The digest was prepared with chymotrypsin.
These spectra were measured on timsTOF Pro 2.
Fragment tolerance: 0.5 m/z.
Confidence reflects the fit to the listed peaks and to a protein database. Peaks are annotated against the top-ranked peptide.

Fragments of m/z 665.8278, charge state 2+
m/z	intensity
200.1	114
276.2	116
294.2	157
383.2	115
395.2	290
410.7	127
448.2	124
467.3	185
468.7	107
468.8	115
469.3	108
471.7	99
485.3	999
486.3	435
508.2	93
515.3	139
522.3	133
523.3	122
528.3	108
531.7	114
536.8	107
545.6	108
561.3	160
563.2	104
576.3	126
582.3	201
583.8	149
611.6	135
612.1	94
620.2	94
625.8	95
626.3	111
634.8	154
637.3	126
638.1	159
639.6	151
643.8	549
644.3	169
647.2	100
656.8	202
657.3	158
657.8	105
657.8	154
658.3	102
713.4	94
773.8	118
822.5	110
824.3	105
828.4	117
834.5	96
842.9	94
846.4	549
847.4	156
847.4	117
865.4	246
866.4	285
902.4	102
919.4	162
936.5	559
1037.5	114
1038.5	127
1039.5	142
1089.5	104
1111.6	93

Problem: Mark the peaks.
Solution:
  294.2 y2
  395.2 y3
  846.4 y7
  637.3 y11^2
  485.3 b5
  582.3 b6
  865.4 b8
  936.5 b9
  1037.5 b10
  276.2 y2-H2O
  448.2 y4-H2O
  828.4 y7-H2O
  467.3 b5-H2O
  919.4 b9-NH3
  656.8 prec-H2O^2
  486.3 b5+i

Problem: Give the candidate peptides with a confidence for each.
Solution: GGQKNPPWATQF (99%)

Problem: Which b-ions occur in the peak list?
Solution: b5, b6, b8, b9 and b10.

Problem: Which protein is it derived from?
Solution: Cell division cycle and apoptosis regulator protein 1 (CCAR1, Q8IX12), residues 5 to 16.

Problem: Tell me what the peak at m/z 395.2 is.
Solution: At m/z 395.2: y3, corresponding to the last 3 residues (TQF), charge 1+.

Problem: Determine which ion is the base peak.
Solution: The peak at m/z 485.3 is the ion b5, which here means the first 5 residues (GGQKN), charge 1+.